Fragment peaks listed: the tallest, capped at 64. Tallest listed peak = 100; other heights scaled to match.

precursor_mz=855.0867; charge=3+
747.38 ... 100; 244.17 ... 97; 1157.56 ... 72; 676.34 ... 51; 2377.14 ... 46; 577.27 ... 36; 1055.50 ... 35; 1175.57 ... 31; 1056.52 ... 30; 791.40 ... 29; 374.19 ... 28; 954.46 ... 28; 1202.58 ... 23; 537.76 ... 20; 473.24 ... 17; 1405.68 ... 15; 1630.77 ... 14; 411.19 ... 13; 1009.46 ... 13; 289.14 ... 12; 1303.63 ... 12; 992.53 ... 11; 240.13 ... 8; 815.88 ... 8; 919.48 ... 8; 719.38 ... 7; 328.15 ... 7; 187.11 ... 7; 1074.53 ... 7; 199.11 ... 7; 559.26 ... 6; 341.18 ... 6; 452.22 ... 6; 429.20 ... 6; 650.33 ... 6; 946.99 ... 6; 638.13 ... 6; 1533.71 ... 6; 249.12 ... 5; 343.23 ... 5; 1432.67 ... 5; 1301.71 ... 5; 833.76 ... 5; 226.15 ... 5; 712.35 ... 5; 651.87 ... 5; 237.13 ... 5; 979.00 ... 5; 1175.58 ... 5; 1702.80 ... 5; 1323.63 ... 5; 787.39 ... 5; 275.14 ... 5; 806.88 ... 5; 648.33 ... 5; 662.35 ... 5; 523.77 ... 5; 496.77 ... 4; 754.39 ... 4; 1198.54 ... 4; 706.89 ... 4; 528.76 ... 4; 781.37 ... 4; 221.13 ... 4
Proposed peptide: SVPPSASHVAPTETFTYEW[+31.9898]TVPK (very likely)
PTMs: dioxidation on W19
Chemical formula: C117H171N27O38
Theoretical neutral mass: 2562.2278 Da
Precursor mass error: +4.1 ppm
Matched intensity: 39%
Cleavages seen: 12 of 22
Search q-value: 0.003
From protein: Ceruloplasmin (CP, P00450)
Measured neutral mass: 2562.238 Da
Peaks accounted for:
y2: 244.17
y3: 343.23
y5: 662.35
y6: 791.40
y7: 954.46
y8: 1055.50
y9: 1202.58
y10: 1303.63
y11: 1432.67
y12: 1533.71
y13: 1630.77
y13++: 815.88
y21: 2377.14
b2: 187.11
y2-H2O: 226.15
y13-H2O++: 806.88
int(PTE): 328.15
int(PTET): 429.20
int(PPSASH): 577.27

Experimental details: Origin (species): Homo sapiens. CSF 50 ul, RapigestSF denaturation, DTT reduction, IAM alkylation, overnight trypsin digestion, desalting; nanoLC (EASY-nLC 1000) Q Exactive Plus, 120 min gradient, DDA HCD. Conditions of this sample: material: cerebrospinal fluid. Cleavage enzyme: trypsin. Fragment peaks have been charge-reduced to 1+ wherever their charge could be determined.